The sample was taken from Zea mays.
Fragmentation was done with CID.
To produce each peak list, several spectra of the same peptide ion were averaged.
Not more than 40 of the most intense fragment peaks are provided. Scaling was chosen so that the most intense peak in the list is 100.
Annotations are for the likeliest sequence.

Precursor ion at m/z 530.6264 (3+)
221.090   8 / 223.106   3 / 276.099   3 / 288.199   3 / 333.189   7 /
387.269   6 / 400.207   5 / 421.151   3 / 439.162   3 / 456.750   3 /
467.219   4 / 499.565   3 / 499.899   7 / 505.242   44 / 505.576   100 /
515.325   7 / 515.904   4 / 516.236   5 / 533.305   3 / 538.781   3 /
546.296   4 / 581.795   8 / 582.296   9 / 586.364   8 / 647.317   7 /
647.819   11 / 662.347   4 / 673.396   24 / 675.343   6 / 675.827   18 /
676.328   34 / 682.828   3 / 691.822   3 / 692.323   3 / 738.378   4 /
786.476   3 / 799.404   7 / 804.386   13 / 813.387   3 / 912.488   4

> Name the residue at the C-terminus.
R = arginine.

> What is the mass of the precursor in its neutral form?
The value is 1588.857 Da, the product of (m/z − 1.00728) and 3.

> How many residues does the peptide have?
Its length is 14 residues.

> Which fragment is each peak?
y6 at 673.40 | b7 at 804.39 | y5 at 586.36 | y4 at 515.33 | y3 at 387.27 | b6 at 675.34 | b5 at 546.30 | y7 at 786.48 | y2 at 288.20

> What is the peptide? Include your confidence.
KQFAAEEISAQVLR
Estimated probability: 99%

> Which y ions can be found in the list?
y2, y3, y4, y5, y6 and y7.

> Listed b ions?
b5, b6 and b7.